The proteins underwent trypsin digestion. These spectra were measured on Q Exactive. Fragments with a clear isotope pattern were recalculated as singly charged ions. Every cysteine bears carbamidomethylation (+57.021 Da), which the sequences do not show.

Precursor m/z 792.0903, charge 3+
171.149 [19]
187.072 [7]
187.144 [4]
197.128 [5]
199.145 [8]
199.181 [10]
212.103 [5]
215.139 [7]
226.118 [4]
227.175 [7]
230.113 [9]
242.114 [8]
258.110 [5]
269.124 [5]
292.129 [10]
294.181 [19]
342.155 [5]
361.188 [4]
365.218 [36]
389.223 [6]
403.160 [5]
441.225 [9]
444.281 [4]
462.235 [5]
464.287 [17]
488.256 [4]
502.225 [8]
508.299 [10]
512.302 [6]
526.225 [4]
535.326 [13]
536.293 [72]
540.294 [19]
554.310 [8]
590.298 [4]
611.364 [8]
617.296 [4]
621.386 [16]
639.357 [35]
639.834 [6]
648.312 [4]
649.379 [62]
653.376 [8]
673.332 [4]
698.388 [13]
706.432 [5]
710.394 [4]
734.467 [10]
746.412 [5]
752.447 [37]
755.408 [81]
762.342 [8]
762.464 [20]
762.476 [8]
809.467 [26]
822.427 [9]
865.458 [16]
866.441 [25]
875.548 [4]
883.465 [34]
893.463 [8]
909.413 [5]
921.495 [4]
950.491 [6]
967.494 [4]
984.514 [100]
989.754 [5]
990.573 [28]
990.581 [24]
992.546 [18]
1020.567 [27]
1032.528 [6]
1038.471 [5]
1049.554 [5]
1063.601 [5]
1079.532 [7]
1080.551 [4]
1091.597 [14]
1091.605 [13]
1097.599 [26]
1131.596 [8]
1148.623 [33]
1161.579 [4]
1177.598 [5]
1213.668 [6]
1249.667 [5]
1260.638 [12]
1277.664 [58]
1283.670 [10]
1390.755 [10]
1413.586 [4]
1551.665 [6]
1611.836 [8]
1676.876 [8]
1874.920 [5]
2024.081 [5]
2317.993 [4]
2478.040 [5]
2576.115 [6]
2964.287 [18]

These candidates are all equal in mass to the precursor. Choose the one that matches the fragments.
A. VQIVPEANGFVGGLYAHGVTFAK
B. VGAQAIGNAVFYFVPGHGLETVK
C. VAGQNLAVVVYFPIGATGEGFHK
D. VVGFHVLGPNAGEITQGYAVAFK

Select D (VVGFHVLGPNAGEITQGYAVAFK).

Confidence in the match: 0.99
Interpreted peaks: 171.149 = a2, 187.072 = internal-GE, 187.144 = internal-IT-CO, 197.128 = internal-IT-H2O, 199.145 = b2, 212.103 = internal-PN, 215.139 = internal-IT, 230.113 = internal-TQ, 258.110 = internal-AGE, 269.124 = internal-GPN, 292.129 = internal-GYA, 294.181 = y2, 342.155 = internal-GFH, 365.218 = y3, 441.225 = internal-VGFH, 464.287 = y4, 512.302 = a5, 535.326 = y5, 540.294 = b5, 611.364 = a6, 639.357 = b6, 698.388 = y6, 752.447 = b7, 755.408 = y7, 809.467 = b8, 866.441 = y8-NH3, 883.465 = y8, 967.494 = y9-NH3, 984.514 = y9, 1020.567 = b10, 1032.528 = b21-NH3 2+, 1063.601 = a11, 1091.597 = b11, 1097.599 = y10, 1131.596 = b12-NH3, 1148.623 = b12, 1249.667 = a13, 1260.638 = b13-NH3, 1277.664 = b13, 1283.670 = y12, 1390.755 = b14, 1676.876 = b17